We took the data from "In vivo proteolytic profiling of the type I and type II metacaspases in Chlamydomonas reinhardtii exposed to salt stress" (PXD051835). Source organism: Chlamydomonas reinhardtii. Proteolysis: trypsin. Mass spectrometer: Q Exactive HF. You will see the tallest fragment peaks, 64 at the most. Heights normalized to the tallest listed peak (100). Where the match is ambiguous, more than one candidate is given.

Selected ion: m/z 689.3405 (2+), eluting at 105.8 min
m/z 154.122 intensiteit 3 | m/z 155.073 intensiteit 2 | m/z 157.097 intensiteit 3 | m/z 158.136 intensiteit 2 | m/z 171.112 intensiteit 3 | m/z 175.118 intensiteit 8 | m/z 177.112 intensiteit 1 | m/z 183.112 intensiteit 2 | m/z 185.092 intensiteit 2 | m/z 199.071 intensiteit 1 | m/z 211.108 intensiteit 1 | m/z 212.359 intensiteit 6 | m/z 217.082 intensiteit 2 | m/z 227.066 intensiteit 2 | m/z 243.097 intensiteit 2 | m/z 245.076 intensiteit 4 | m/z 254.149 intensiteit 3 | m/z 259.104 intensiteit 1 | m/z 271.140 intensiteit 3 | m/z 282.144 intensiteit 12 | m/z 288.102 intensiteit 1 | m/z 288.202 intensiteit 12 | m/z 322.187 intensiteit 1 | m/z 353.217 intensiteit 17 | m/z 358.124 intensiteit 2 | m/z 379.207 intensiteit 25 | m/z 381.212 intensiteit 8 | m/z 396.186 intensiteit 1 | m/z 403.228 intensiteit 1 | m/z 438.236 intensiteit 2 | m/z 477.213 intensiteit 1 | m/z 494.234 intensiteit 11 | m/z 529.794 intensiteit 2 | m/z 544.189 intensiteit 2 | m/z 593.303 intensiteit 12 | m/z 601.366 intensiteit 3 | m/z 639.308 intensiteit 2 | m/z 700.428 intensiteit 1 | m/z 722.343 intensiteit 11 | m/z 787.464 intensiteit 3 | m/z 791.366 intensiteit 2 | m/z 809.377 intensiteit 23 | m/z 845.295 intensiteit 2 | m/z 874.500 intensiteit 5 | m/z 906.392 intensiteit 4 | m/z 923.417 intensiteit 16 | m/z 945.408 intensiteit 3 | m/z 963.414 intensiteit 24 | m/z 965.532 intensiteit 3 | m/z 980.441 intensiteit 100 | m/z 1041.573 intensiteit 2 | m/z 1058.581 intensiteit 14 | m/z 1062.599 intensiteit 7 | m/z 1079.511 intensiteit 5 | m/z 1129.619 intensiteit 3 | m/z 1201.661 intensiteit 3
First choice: QVAVGNSEVDGFR [99%]
Formula: C58H92N18O21; Theoretical neutral mass: 1376.6684 Da; Error: -1.4 ppm; Matched intensity: 71%; Backbone bonds with an ion: 10 of 12; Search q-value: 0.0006; Measured neutral mass: 1376.666 Da; Order taken from the database: Q1-A3
Interpreted peaks:
157.097,int(VG)
171.112,int(VA)
175.118,y1
199.071,int(SE-H2O)
211.108,b2-NH3
217.082,int(SE)
259.104,int(GNS)
271.140,int(VGN)
282.144,b3-NH3
322.187,y2
379.207,y3
381.212,b4-NH3
396.186,y7-H2O++
438.236,b5-NH3
477.213,y4-NH3
494.234,y4
593.303,y5
639.308,b7-NH3
722.343,y6
791.366,y7-H2O
809.377,y7
906.392,y8-NH3
923.417,y8
963.414,y9-NH3
980.441,y9
1079.511,y10